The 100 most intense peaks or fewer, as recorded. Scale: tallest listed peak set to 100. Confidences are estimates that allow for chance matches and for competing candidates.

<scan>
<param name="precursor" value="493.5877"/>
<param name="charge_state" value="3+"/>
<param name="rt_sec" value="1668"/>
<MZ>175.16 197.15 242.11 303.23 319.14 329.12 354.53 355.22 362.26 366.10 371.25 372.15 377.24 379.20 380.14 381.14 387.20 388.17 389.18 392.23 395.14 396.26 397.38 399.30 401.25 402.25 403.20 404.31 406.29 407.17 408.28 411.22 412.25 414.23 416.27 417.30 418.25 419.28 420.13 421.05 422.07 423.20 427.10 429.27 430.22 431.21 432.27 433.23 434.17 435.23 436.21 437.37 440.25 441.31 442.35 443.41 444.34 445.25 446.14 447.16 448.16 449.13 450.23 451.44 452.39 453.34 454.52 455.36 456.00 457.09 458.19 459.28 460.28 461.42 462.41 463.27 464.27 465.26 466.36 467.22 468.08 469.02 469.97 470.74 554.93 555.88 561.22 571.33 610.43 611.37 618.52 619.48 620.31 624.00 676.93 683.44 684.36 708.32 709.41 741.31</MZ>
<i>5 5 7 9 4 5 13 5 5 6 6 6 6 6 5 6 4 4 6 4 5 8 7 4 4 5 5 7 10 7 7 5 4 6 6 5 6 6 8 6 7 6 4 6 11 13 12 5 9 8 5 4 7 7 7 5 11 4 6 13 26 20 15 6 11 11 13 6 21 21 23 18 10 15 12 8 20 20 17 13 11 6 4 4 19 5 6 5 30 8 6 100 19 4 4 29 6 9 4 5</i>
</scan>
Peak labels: y(1) +R 175.16; y(2) +K 303.23; y(4) +EE 561.22; y(5) +F 708.32; y(9)(2+) 554.93; y(10)(2+) +E 619.48; y(11)(2+) +K 683.44; b(2) +IK 242.11; b(3) +E 371.25; b(4) +A 442.35; b(5) +E 571.33; y(10)-H2O(2+) 610.43; y(5)+i 709.41
Candidate sequences:
* IKEAEAEFEEKR	0.99
Precursor mass error: -0.0 ppm; Share of listed intensity explained: 24%; Bonds covered: 9 of 11; Protein: Band 7 domain-containing protein (TCDM_03041, V5BQ22); Position in protein: 182-193; Species: Trypanosoma cruzi; Stretches of unproven order: A6-E7

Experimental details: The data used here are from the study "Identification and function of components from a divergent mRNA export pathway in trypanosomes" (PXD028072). Sampled organism(s): Trypanosoma cruzi Dm28c. Sample conditions: strain: Dm28c; genotype: wild type. The enzyme used for digestion was trypsin. Which instrument? LTQ Orbitrap XL ETD. Expect fragment mass errors of up to 0.5 m/z.